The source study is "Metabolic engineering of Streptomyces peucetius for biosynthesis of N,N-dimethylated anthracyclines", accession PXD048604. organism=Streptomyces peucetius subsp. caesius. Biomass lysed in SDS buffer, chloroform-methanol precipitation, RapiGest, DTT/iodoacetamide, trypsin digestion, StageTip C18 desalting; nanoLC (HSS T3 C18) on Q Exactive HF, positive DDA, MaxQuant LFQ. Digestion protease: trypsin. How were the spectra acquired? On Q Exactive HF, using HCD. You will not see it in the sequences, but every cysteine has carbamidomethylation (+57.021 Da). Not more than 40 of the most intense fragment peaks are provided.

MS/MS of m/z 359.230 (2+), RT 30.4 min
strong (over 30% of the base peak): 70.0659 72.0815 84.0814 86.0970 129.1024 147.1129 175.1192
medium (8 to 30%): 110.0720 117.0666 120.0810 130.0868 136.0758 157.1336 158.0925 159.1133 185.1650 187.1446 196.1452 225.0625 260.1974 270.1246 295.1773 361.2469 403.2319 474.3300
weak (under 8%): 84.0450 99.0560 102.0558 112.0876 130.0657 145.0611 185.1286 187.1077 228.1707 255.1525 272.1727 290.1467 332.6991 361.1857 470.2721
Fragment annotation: 147.1129 = y1 | 260.1974 = y2 | 361.2469 = y3 | 474.3300 = y4 | 145.0611 = b2 | 129.1024 = y1-H2O | 130.0868 = y1-NH3 | 117.0666 = a2 | 72.0815 = immonium V | 84.0814 = immonium K-NH3 | 86.0970 = immonium L/I
Suggested sequence: GSVITIK
Probability correct: 98%
Chemical formula: C32H60N8O10; Theoretical neutral mass: 716.4432 Da; Observed mass: 716.445 Da